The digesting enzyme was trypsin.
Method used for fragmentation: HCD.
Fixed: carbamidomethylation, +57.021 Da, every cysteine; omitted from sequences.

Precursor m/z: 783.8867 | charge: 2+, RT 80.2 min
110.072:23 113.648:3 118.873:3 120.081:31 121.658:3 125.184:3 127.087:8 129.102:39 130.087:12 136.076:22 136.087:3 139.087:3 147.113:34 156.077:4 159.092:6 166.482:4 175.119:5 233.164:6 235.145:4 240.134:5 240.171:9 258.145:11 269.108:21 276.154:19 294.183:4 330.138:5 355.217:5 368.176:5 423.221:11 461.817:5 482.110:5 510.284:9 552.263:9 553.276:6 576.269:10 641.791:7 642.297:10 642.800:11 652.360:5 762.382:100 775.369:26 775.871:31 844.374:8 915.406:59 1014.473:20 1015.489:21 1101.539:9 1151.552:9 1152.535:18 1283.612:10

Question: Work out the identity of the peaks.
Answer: 147.113 y1, 276.154 y2, 423.221 y3, 552.263 y4, 844.374 y6, 915.406 y7, 1014.473 y8, 576.269 y9^2+, 641.791 y10^2+, 652.360 b5, 1015.489 b8, 129.102 y1-H2O, 130.087 y1-NH3, 258.145 y2-H2O, 775.369 prec-NH3^2+, 269.108 internal-MH, 368.176 internal-MHV, 110.072 immonium H, 120.081 immonium F, 136.076 immonium Y, 642.297 y10^2+ M+1, 642.800 y10^2+ M+2, 775.871 prec-NH3^2+ M+1

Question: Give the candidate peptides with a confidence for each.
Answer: [Carbamyl]-KLMHVAYEEFEK
How sure: confident
Close rivals: -